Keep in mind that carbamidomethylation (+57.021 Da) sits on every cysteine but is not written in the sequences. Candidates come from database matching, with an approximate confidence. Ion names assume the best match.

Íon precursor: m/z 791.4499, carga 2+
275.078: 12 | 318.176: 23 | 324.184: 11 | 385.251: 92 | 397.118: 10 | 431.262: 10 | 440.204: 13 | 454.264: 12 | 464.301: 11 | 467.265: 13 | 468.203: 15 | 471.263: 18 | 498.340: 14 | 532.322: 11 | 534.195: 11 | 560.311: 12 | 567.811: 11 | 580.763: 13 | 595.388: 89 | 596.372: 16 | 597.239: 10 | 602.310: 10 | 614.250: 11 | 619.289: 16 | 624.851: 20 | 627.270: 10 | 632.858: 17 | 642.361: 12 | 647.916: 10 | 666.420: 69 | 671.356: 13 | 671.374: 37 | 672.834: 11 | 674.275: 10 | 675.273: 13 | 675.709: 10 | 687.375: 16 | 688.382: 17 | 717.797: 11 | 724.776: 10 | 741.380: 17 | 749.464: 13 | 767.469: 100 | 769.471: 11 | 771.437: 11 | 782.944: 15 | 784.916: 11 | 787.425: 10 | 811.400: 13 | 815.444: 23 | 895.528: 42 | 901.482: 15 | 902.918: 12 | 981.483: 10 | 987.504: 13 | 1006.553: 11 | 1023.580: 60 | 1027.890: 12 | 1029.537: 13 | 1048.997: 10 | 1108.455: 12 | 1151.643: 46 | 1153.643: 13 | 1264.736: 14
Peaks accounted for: {"y3": 385.25, "y4": 498.34, "y5": 595.39, "y6": 666.42, "y7": 767.47, "y8": 895.53, "y9": 1023.58, "y10": 1151.64, "y11": 1264.74, "y11++": 632.86, "b3": 318.18, "b4": 431.26, "b6": 687.38, "b7": 815.44, "b9": 987.50, "y7-H2O": 749.46, "y9-NH3": 1006.55, "y10-NH3++": 567.81, "parent-NH3++": 782.94}
Match: VFALQQQTAPLPLR
Est. probability: 99%
Mods: none
Calculated mass: 1580.9039 Da
Precursor error: -11.8 ppm
Cleavages seen: 9 of 13
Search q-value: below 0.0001
Residues whose order the peaks leave open: V1-A3, P12-R14

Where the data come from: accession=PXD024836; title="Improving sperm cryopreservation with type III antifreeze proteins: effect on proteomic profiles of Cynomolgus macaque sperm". Recorded for this sample: organism: Macaca fascicularis; material: sperm. The protease used was trypsin. The mass spectrometer was timsTOF Pro.